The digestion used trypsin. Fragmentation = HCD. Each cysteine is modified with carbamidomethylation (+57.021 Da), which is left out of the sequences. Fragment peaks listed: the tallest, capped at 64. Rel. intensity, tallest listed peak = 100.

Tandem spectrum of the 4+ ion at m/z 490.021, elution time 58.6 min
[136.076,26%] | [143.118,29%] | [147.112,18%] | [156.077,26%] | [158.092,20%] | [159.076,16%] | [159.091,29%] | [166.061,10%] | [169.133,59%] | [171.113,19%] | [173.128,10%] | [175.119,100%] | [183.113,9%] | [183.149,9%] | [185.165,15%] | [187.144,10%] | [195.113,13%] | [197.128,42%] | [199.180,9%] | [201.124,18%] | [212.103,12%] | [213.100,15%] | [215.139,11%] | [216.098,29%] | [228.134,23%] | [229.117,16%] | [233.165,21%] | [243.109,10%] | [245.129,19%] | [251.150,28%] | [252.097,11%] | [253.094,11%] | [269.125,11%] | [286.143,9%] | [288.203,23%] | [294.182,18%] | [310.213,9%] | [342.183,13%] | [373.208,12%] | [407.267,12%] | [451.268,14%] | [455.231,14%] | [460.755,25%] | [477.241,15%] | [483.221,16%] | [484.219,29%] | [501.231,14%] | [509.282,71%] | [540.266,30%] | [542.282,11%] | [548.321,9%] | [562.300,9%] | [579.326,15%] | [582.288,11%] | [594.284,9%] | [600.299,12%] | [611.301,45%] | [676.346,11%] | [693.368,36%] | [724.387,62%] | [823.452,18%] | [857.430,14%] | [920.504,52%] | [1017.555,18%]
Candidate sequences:
1) TGGLGDVLGGLPPVLAGNGHR, confident, 99%
Explained intensity: 57%
Order not fixed by the main ion series: T1-G2, L4-D6, L8-L11, G17-H20
Matched peaks:
[136.076,26%] ? | [143.118,29%] internal-GL-CO | [147.112,18%] ? | [156.077,26%] ? | [158.092,20%] y1-NH3 | [159.076,16%] b2 | [159.091,29%] ? | [166.061,10%] ? | [169.133,59%] internal-PV-CO | [171.113,19%] internal-GL | [173.128,10%] ? | [175.119,100%] y1 | [183.113,9%] ? | [183.149,9%] ? | [185.165,15%] ? | [187.144,10%] ? | [195.113,13%] internal-PP | [197.128,42%] internal-PV | [199.180,9%] ? | [201.124,18%] ? | [212.103,12%] ? | [213.100,15%] ? | [215.139,11%] ? | [216.098,29%] b3 | [228.134,23%] internal-GGL | [229.117,16%] ? | [233.165,21%] ? | [243.109,10%] internal-AGN | [245.129,19%] ? | [251.150,28%] ? | [252.097,11%] ? | [253.094,11%] ? | [269.125,11%] ? | [286.143,9%] ? | [288.203,23%] ? | [294.182,18%] internal-PPV | [310.213,9%] internal-PVL | [342.183,13%] ? | [373.208,12%] ? | [407.267,12%] internal-LPPV | [451.268,14%] ? | [455.231,14%] ? | [460.755,25%] y9^2+ | [477.241,15%] ? | [483.221,16%] b6-H2O | [484.219,29%] ? | [501.231,14%] b6 | [509.282,71%] y10^2+ | [540.266,30%] y5 | [542.282,11%] ? | [548.321,9%] ? | [562.300,9%] ? | [579.326,15%] ? | [582.288,11%] b7-H2O | [594.284,9%] ? | [600.299,12%] b7 | [611.301,45%] y6 | [676.346,11%] ? | [693.368,36%] ? | [724.387,62%] y7 | [823.452,18%] y8 | [857.430,14%] ? | [920.504,52%] y9 | [1017.555,18%] y10